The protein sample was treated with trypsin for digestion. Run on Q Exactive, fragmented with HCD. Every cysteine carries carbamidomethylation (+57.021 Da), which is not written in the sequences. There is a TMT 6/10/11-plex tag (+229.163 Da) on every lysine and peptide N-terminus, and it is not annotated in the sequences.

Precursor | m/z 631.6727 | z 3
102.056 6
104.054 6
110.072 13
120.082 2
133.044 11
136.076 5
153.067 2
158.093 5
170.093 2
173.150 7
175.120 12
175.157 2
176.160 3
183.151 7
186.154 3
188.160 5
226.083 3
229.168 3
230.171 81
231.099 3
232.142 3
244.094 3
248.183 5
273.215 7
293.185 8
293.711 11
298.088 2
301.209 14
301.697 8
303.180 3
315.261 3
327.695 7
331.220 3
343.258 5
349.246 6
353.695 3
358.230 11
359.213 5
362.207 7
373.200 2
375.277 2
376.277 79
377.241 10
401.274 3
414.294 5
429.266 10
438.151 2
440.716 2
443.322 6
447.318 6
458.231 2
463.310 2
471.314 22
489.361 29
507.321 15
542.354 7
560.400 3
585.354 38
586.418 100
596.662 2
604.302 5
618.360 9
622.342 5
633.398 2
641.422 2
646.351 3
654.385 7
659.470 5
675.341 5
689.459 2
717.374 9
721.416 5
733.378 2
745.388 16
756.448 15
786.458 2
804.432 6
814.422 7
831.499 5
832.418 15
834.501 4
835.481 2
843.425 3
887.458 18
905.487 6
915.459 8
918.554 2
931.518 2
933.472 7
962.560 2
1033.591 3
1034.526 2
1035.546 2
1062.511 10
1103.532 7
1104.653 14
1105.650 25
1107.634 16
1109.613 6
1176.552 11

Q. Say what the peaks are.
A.
376.277 y1 +K
489.361 y2 +I
586.418 y3 +P
293.711 y3++
831.499 y5 +NM
301.209 b1 +A
358.230 b2 +G
471.314 b3 +L
585.354 b4 +N
745.388 b5 +C
832.418 b6 +S
933.472 b7 +T
1062.511 b8 +E
1176.552 b9 +N
915.459 b7-H2O
273.215 a1
443.322 a3
226.083 int(EN-H2O)
231.099 int(TE)
244.094 int(EN)
102.056 immonium E
104.054 immonium M
133.044 immonium C(cam)
230.171 tag ion

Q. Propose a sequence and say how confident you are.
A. AGLNCSTENMPIK
Probability: 99%
Likely interfering peptide: AQLVDMK/2 at m/z 631.88, with b2 429.266, y2 507.321, b3 542.354, y3 622.342, b4 641.422, y4 721.416, b5 756.448, y5 834.501, y6 962.560